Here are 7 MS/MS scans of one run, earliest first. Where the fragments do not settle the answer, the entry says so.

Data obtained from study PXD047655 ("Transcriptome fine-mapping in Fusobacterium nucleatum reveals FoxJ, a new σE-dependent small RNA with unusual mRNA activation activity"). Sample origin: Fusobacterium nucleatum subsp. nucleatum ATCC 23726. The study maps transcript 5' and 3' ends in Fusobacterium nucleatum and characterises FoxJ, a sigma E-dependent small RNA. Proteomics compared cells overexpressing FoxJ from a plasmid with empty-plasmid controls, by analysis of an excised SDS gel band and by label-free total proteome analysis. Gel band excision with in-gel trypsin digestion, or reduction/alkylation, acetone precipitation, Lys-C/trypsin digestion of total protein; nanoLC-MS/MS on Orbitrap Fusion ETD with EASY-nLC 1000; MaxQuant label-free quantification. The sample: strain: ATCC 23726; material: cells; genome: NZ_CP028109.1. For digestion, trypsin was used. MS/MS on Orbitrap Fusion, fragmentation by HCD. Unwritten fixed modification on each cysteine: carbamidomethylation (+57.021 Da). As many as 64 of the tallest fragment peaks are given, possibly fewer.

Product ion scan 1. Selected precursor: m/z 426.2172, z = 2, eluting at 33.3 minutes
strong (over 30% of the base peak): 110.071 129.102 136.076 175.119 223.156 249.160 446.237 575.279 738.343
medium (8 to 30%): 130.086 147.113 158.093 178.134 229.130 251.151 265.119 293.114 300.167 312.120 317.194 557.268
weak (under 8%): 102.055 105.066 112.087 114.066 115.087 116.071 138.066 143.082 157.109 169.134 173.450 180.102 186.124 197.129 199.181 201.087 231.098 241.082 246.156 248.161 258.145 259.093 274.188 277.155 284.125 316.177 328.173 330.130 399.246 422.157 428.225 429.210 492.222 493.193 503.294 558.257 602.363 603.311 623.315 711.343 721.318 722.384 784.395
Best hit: IYEEAAR
Confidence: confident, 99%
Other possibilities: none
Cleavages seen: 6 of 6
Fragment ions:
  102.055 imm. E
  112.087 imm. R-NH3
  115.087 internal-AA-CO
  136.076 imm. Y
  143.082 internal-AA
  157.109 y1-H2O+
  158.093 y1-NH3+
  175.119 y1+
  201.087 internal-EA
  229.130 y2-NH3+
  231.098 internal-EE-CO
  241.082 internal-EE-H2O
  246.156 y2+
  249.160 a2+
  259.093 internal-EE
  265.119 internal-YE-CO
  277.155 b2+
  293.114 internal-YE
  300.167 y3-NH3+
  312.120 internal-EEA-H2O
  317.194 y3+
  330.130 internal-EEA
  422.157 internal-YEE
  428.225 y4-H2O+
  429.210 y4-NH3+
  446.237 y4+
  493.193 internal-YEEA
  557.268 y5-H2O+
  558.257 y5-NH3+
  575.279 y5+
  721.318 y6-NH3+
  738.343 y6+

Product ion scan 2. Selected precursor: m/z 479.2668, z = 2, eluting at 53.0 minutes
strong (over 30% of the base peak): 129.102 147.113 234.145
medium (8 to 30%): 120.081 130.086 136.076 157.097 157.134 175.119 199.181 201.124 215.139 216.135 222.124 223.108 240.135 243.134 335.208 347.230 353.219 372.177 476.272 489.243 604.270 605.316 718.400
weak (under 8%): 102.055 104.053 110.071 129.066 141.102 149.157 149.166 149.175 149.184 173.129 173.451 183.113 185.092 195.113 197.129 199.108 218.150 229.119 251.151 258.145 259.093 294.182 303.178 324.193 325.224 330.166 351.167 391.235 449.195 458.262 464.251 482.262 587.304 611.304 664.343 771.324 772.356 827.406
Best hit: (pyro)-QKLEELSK
Confidence: confident, 99%
Other possibilities: none
Cleavages seen: 6 of 7
Fragment ions:
  102.055 imm. E
  129.102 y1-H2O+
  130.086 y1-NH3+
  147.113 y1+
  216.135 y2-H2O+
  222.124 b2-H2O+
  223.108 b2-NH3+
  234.145 y2+
  240.135 b2+
  325.224 a3+
  330.166 internal-ELS
  335.208 b3-H2O+
  347.230 y3+
  353.219 b3+
  372.177 internal-LEE
  458.262 y4-H2O+
  464.251 b4-H2O+
  476.272 y4+
  482.262 b4+
  587.304 y5-H2O+
  605.316 y5+
  611.304 b5+
  718.400 y6+

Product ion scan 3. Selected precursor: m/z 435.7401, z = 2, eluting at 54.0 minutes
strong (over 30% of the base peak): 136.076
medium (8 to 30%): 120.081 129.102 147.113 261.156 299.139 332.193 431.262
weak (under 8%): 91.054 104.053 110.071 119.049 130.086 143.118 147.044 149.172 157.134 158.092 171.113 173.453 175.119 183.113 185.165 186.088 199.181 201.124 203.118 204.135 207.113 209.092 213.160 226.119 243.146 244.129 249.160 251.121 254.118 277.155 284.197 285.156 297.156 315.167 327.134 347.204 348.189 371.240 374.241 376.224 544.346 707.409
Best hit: YYLVANK
Confidence: confident, 99%
Other possibilities: none
Cleavages seen: 6 of 6
Fragment ions:
  129.102 y1-H2O+
  130.086 y1-NH3+
  136.076 imm. Y
  143.118 internal-VA-CO
  147.113 y1+
  158.092 internal-AN-CO
  171.113 internal-VA
  185.165 internal-LV-CO
  186.088 internal-AN
  213.160 internal-LV
  243.146 y2-H2O+
  244.129 y2-NH3+
  249.160 internal-YL-CO
  261.156 y2+
  277.155 internal-YL
  284.197 internal-LVA
  285.156 internal-VAN
  299.139 a2+
  315.167 y3-NH3+
  327.134 b2+
  332.193 y3+
  376.224 internal-YLV
  431.262 y4+
  544.346 y5+
  707.409 y6+

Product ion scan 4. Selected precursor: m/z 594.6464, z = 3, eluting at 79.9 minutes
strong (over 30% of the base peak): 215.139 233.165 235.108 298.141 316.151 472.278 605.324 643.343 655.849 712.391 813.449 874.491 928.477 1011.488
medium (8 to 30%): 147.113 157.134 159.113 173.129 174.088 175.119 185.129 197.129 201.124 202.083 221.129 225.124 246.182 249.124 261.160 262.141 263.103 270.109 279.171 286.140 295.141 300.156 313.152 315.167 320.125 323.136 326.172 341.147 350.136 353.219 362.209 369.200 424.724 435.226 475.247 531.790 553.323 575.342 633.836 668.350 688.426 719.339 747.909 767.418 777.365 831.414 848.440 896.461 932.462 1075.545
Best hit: EGTAITFITPQEYRR
Confidence: confident, 99%
Other possibilities: none
Cleavages seen: 8 of 14
Fragment ions:
  175.119 y1+
  270.109 b3-H2O+
  341.147 b4-H2O+
  362.209 internal-ITF
  424.724 y6++
  475.247 y7++
  531.790 y8++
  605.324 y9++
  655.849 y10++
  712.391 y11++
  747.909 y12++
  831.414 y6-NH3+
  848.440 y6+
  932.462 y7-NH3+
Likely co-fragmented peptide: IFDGLGNPIDK [z=2] - y1+ 147.113, b2+ 261.160, y2+ 262.141, y4+ 472.278, y6+ 643.343, y8+ 813.449, y9+ 928.477, y10+ 1075.545

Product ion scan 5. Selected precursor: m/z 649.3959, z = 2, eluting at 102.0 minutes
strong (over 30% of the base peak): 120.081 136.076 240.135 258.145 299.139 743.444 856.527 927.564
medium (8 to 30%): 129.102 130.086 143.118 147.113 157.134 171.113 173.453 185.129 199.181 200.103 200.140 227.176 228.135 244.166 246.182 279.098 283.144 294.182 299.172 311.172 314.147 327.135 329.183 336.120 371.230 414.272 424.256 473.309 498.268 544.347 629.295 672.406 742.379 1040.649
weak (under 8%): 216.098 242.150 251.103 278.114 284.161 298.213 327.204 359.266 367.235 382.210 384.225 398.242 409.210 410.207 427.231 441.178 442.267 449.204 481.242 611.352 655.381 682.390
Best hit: GSILALAQANLVK
Confidence: confident, 99%
Other possibilities: none
Cleavages seen: 10 of 12
Fragment ions:
  129.102 y1-H2O+
  130.086 y1-NH3+
  147.113 y1+
  240.135 b3-H2O+
  246.182 y2+
  258.145 b3+
  298.213 internal-ILA
  299.172 internal-ANL
  314.147 internal-QAN
  327.204 internal-NLV
  359.266 y3+
  371.230 b4+
  384.225 internal-ALAQ
  398.242 internal-ANLV
  414.272 a5+
  424.256 b5-H2O+
  427.231 internal-QANL
  442.267 b5+
  473.309 y4+
  544.347 y5+
  655.381 y6-NH3+
  672.406 y6+
  743.444 y7+
  856.527 y8+
  927.564 y9+
  1040.649 y10+

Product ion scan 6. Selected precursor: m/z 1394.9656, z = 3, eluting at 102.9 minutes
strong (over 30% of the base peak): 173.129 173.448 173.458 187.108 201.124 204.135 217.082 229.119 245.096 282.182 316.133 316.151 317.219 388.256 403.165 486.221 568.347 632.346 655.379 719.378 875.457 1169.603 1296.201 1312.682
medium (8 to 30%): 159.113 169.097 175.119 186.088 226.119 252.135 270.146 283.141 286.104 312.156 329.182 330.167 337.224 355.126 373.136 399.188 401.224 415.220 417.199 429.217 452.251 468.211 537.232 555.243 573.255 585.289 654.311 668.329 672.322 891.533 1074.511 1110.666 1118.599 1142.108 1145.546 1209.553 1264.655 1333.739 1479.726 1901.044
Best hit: VSIDTSSLQYENDDIMRPQFGEDYGIACCVSPM(ox)AIGK
Confidence: possible, 60%
Other possibilities: none
Fragment ions:
  159.113 y3++
  169.097 b2-H2O+
  187.108 b2+
  204.135 y2+
  282.182 b3-H2O+
  312.156 internal-IDT-H2O
  316.133 internal-PM(ox)A
  316.151 internal-SID
  317.219 y3+
  329.182 internal-SLQ
  330.167 internal-IDT
  388.256 y4+
  403.165 internal-SPM(ox)A
  415.220 b4+
  417.199 internal-SIDT
  429.217 internal-PM(ox)AI
  568.347 y6-CH4SO+
  585.289 b6-H2O+
  632.346 y6+
  655.379 y7-CH4SO+
  672.322 b7-H2O+
  719.378 y7+
  1074.511 y10-CH4SO+
  1145.546 y11-CH4SO+
  1209.553 y11+

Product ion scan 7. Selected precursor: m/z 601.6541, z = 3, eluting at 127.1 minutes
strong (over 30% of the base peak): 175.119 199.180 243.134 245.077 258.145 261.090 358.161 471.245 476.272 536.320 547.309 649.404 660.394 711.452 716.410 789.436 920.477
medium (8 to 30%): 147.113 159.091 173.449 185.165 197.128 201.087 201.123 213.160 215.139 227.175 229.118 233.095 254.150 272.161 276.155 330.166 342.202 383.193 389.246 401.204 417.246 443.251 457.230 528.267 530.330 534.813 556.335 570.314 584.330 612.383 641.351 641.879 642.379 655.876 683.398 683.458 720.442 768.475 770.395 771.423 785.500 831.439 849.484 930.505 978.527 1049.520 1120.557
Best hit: ILDEIVAEMEIASLEK
Confidence: confident, 99%
Other possibilities: none
Cleavages seen: 13 of 15
Fragment ions:
  147.113 y1+
  185.165 internal-IV-CO
  199.180 a2+
  201.087 internal-AE
  201.123 internal-SL
  213.160 internal-IV
  215.139 internal-EI-CO
  227.175 b2+
  229.118 internal-LD
  233.095 internal-EM-CO
  243.134 internal-EI
  245.077 internal-DE
  254.150 internal-IAS-H2O
  258.145 y2-H2O+
  261.090 internal-EM
  272.161 internal-IAS
  276.155 y2+
  330.166 internal-SLE
  342.202 b3+
  358.161 internal-LDE
  401.204 internal-EIAS
  443.251 a4+
  457.230 internal-DEIV
  471.245 b4+
  476.272 y4+
  547.309 y5+
  556.335 a5+
  584.330 b5+
  642.379 y6-H2O+
  660.394 y6+
  683.398 b6+
  771.423 y7-H2O+
  789.436 y7+
  920.477 y8+
  1049.520 y9+
  1120.557 y10+